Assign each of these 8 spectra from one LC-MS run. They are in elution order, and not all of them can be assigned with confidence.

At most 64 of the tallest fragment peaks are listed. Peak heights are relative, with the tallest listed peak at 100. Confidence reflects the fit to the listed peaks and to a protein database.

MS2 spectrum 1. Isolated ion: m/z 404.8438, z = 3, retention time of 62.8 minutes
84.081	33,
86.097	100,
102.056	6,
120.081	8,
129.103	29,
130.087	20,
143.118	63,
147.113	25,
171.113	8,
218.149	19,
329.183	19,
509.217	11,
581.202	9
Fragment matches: none
Sequence: unknown

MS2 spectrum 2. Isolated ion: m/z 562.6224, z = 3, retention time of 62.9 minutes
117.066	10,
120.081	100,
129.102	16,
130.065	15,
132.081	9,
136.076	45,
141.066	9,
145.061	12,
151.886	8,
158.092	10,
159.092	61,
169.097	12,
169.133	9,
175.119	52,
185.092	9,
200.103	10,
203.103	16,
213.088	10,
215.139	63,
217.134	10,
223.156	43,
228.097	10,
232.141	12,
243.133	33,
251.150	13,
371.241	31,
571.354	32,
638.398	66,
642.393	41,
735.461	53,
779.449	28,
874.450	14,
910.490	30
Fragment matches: none
Sequence: unknown

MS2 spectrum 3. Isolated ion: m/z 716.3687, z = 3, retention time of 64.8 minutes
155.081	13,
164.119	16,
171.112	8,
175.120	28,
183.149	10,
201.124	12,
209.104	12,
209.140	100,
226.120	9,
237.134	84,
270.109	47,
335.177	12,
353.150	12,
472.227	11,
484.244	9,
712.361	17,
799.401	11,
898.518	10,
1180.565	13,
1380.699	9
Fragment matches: none
Sequence: unknown

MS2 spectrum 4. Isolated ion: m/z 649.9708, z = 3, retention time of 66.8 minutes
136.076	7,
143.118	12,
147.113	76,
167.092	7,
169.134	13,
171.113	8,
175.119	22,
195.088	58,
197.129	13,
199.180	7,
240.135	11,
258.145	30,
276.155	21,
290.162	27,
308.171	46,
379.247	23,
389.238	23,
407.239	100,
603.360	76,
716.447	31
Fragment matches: none
Sequence: no peptide assigned

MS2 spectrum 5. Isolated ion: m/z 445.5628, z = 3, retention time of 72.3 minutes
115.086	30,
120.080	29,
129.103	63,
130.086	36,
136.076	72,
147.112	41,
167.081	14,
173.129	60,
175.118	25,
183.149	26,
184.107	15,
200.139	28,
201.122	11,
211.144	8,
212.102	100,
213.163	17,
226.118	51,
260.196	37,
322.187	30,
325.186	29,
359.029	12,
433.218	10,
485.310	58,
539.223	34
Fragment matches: none
Sequence: unidentified

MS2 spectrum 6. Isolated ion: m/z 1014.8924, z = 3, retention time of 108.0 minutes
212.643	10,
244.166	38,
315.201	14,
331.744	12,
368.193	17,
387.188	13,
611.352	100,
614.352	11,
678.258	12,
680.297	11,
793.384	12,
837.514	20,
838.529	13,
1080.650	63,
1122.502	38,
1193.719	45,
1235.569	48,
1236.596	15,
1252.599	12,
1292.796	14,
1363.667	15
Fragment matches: none
Sequence: none found
Seems to contain ions of: ASSRYDIAEELKSADLVIGSVLIPGAAAPK/3 at m/z 1014.56, with y2+ 244.166, y3+ 315.201, y7+ 611.352, b6+ 680.297, b7+ 793.384, y9+ 837.514, b10+ 1122.502, y13+ 1193.719, y14+ 1292.796

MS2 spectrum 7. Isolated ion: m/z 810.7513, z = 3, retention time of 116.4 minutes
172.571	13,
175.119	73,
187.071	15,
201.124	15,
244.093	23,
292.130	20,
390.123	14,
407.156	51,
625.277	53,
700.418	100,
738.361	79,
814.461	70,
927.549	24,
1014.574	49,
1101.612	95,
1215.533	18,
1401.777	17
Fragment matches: none
Sequence: no reliable match
Seems to contain ions of: GHDIAMIYQDALSSLNPAMLIR/3 at m/z 810.42, with y1+ 175.119, b6+ 625.277, y6+ 700.418, b7+ 738.361, y7+ 814.461, y8+ 927.549, y9+ 1014.574, y10+ 1101.612

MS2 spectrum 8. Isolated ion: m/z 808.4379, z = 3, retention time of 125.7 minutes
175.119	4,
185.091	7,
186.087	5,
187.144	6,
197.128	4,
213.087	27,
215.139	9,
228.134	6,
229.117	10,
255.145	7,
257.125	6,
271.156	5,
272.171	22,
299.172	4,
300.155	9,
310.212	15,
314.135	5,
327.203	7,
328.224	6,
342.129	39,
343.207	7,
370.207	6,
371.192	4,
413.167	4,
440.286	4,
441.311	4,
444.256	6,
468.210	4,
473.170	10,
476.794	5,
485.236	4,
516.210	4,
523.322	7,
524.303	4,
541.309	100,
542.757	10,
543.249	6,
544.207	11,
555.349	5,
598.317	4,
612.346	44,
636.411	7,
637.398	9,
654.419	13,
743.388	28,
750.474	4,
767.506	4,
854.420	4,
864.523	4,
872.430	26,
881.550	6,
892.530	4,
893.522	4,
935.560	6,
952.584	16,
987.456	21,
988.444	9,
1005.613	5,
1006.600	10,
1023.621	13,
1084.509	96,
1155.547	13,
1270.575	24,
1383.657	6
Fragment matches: none
Sequence: unassigned

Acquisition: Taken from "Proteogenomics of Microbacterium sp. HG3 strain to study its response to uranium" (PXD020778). The sample under study is from Microbacterium sp. Conditions of this sample: strain: HG3. Protease: trypsin. Run on Q Exactive HF.